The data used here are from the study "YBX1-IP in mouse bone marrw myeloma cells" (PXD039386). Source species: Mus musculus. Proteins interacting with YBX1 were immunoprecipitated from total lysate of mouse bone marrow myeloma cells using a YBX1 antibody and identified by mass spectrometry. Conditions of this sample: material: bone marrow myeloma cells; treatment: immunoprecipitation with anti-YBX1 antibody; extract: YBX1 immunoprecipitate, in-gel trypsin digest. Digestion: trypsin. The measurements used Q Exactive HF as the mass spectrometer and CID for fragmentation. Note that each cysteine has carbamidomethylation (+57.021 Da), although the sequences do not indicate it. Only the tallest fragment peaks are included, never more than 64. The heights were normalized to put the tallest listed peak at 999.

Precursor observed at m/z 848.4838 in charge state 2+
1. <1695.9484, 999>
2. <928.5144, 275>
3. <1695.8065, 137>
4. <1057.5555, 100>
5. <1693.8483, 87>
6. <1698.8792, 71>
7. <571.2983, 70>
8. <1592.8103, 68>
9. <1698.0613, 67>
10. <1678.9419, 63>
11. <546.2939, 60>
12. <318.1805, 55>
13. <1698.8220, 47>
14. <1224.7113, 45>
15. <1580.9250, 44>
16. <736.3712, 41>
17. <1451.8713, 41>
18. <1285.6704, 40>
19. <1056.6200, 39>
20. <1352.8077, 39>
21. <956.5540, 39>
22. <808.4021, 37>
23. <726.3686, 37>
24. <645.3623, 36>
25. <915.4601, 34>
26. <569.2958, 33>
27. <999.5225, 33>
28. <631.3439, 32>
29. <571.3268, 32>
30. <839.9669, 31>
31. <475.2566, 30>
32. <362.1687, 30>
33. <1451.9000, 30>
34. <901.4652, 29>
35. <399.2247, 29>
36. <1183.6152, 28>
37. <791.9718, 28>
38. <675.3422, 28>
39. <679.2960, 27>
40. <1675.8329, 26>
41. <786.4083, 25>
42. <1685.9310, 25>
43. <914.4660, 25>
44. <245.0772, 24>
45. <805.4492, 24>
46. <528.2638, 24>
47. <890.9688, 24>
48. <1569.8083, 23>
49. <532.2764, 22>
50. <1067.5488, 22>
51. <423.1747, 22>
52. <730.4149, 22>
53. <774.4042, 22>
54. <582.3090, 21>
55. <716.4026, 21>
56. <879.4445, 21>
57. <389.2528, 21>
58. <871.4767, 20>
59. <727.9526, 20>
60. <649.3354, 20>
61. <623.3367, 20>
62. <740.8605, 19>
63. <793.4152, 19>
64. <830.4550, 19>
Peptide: DEVKPAVIQLLWER
Probability: 90%
Molecular formula: C78H126N20O22
Monoisotopic mass: 1694.9356 Da
Error: +10.3 ppm
Source protein: Condensin complex subunit 1 (Ncapd2, Q8K2Z4)
Position in protein: 736-749
Organism: Mus musculus
Observed mass: 1694.953 Da
Fragment assignments: 716.40 y5, 1056.62 y8, 1224.71 y10, 1352.81 y11, 1451.87 y12, 1580.93 y13, 245.08 b2, 569.30 b5, 839.97 prec-NH3²⁺, 1695.95 prec